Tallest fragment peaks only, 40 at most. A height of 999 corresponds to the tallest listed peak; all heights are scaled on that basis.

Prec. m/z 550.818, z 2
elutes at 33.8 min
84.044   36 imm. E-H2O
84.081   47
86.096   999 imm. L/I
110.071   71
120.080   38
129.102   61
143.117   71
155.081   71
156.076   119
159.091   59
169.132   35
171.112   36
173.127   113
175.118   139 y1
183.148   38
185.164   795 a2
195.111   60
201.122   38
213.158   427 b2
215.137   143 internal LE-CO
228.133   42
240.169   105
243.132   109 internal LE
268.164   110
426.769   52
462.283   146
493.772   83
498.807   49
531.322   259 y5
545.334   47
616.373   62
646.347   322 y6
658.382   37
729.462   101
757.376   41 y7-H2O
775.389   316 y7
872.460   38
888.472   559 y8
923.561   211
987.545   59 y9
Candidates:
1. LVLEDGSVLR [almost certain, 99%]
Molecular formula: C48H85N13O16
Bond coverage: 6 of 9
Protein: Multifunctional protein CAD (CAD, P27708)
Protein's organism: Homo sapiens
Precursor neutral mass: 1099.621 Da

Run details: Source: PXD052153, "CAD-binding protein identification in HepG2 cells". The sample derives from Homo sapiens. Sample conditions: strain: HepG2; material: cell lysate; genotype: stable expression of FLAG-tagged CAD; treatment: pull-down with bait FLAG-CAD; extract: anti-FLAG M2 affinity purification, on-bead tryptic digest. Enzyme used for proteolysis: trypsin. For these measurements the instrument was Q Exactive and fragmentation was done by HCD.